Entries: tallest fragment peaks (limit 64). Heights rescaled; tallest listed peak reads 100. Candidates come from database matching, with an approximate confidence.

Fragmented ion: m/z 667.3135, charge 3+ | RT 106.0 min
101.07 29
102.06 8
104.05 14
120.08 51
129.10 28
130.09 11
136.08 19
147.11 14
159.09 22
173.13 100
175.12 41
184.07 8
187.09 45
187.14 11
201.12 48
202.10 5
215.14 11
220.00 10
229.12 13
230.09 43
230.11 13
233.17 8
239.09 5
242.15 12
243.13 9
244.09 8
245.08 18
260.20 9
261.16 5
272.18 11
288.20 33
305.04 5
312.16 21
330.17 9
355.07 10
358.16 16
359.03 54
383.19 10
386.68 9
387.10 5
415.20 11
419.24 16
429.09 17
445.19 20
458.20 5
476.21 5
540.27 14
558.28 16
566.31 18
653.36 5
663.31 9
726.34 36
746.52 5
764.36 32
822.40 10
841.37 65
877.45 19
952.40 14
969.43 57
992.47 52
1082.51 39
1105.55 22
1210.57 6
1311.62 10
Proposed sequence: TVEDIMTQLQDC(cam)FMIR (confidence 99%)
PTMs: carbamidomethylation on C12
Elemental formula: C84H138N22O28S3
Monoisotopic mass: 1998.9213 Da
Explained intensity: 58%
Taxon: Homo sapiens
Neutral mass: 1998.919 Da
Order taken from the database: T1-V2
Marked peaks:
101.07 29 immonium Q
102.06 8 immonium E
104.05 14 immonium M
120.08 51 immonium F
129.10 28 ?
130.09 11 ?
136.08 19 ?
147.11 14 ?
159.09 22 ?
173.13 100 a2
175.12 41 y1
184.07 8 ?
187.09 45 ?
187.14 11 ?
201.12 48 b2
202.10 5 ?
215.14 11 ?
220.00 10 ?
229.12 13 internal VE
230.09 43 ?
230.11 13 internal TQ
233.17 8 ?
239.09 5 ?
242.15 12 internal QL
243.13 9 ?
244.09 8 internal QD
245.08 18 internal ED
260.20 9 ?
261.16 5 ?
272.18 11 ?
288.20 33 y2
305.04 5 ?
312.16 21 b3-H2O
330.17 9 b3
355.07 10 ?
358.16 16 internal EDI
359.03 54 ?
383.19 10 ?
386.68 9 ?
387.10 5 ?
415.20 11 ?
419.24 16 y3
429.09 17 ?
445.19 20 b4
458.20 5 ?
476.21 5 y7-H2O(2+)
540.27 14 b5-H2O
558.28 16 b5
566.31 18 y4
653.36 5 ?
663.31 9 ?
726.34 36 y5
746.52 5 ?
764.36 32 ?
822.40 10 ?
841.37 65 y6
877.45 19 ?
952.40 14 y7-NH3
969.43 57 y7
992.47 52 ?
1082.51 39 y8
1105.55 22 ?
1210.57 6 y9
1311.62 10 y10

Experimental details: Species: Homo sapiens. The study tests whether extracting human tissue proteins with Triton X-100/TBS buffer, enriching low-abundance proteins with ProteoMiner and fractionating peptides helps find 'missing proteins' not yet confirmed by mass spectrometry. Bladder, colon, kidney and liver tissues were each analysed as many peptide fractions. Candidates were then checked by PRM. Sample conditions: material: bladder tissue; method: LC-MS/MS, Q Exactive HF. Proteins were proteolysed with trypsin. Spectra were acquired by HCD fragmentation.